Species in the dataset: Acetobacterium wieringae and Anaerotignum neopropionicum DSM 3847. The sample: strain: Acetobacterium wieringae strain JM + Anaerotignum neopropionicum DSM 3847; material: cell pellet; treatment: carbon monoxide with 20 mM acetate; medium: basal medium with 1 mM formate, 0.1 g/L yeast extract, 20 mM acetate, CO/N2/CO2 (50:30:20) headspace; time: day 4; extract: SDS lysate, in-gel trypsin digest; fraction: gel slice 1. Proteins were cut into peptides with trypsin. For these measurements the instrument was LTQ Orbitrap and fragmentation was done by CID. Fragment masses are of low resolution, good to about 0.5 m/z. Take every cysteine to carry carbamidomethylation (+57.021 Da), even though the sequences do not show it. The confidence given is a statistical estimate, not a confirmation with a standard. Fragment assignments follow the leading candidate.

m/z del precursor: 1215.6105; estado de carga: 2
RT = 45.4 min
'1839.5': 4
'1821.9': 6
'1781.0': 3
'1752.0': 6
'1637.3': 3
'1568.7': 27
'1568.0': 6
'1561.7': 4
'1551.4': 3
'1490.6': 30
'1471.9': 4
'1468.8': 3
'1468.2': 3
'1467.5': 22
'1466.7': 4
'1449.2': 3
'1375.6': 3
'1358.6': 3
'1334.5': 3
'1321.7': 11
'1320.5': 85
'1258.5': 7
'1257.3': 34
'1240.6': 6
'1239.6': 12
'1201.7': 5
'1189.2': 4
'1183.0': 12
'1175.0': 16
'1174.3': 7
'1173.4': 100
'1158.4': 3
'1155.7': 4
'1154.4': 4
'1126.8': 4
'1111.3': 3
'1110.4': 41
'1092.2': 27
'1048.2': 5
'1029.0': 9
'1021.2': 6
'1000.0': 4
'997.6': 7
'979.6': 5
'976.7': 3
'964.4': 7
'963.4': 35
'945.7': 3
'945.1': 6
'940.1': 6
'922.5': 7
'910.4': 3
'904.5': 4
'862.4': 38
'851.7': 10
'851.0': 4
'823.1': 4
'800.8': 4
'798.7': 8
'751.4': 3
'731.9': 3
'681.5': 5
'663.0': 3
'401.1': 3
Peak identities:
  862.4 y8+
  963.4 y9+
  1173.4 y11+
  1320.5 y12+
  1490.6 y14+
  1561.7 y15+
  940.1 b9+
  1110.4 b11+
  1257.3 b12+
  1467.5 b14+
  1568.7 b15+
  1092.2 b11-H2O+
  1239.6 b12-H2O+
  1821.9 b18-H2O+
  964.4 y9+ 13C
  1111.3 b11+ 13C
  1174.3 y11+ 13C
  1240.6 b12-H2O+ 13C
  1258.5 b12+ 13C
  1321.7 y12+ 13C
Likeliest peptide: ASYAFTEVAGIFPITPSSPM[Oxidation]AEK
How sure: 0.90
Calculated monoisotopic mass: 2429.1825 Da
Bonds covered: 6 of 22
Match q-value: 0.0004
Protein match: Pyruvate:ferredoxin oxidoreductase (nifJ_3, A0A136WEC6)
Protein positions: 17-39
Measured neutral mass: 2429.206 Da
Order taken from the database: A1-V8, G10-I11, P13-I14, P16-K23